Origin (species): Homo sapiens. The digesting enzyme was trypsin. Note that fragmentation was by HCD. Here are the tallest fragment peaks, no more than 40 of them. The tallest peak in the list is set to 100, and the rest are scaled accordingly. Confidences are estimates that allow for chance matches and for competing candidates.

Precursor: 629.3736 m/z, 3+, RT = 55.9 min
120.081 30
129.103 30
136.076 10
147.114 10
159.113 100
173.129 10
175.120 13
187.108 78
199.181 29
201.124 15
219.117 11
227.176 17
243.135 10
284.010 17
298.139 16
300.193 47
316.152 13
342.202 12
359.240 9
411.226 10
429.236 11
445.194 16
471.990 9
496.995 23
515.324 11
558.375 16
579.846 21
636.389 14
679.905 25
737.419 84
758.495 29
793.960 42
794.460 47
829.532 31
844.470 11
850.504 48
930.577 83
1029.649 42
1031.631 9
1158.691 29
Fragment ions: 175.120 is y(1) +R | 359.240 is y(3) +AL | 558.375 is y(5) +AK | 758.495 is y(7) +SL | 829.532 is y(8) +A | 930.577 is y(9) +T | 1029.649 is y(10) +V | 515.324 is y(10)++ | 1158.691 is y(11) +E | 579.846 is y(11)++ | 636.389 is y(12)++ +L | 679.905 is y(13)++ +S | 737.419 is y(14)++ +D | 793.960 is y(15)++ +L | 850.504 is y(16)++ +L | 187.108 is b(2) +SV | 300.193 is b(3) +L | 159.113 is a(2) | 173.129 is internal SL-CO | 199.181 is internal LL-CO | 201.124 is internal SL | 227.176 is internal LL | 243.135 is internal LE | 298.139 is internal LDS-H2O | 316.152 is internal LDS | 342.202 is internal LLD | 429.236 is internal LLDS | 445.194 is internal DSLE | 794.460 is y(15)++ M+1
Possible peptides:
* SVLLDSLEVTASLAKALR (firm, 99%)
Calculated mass: 1885.0884 Da; Intensity explained: 84%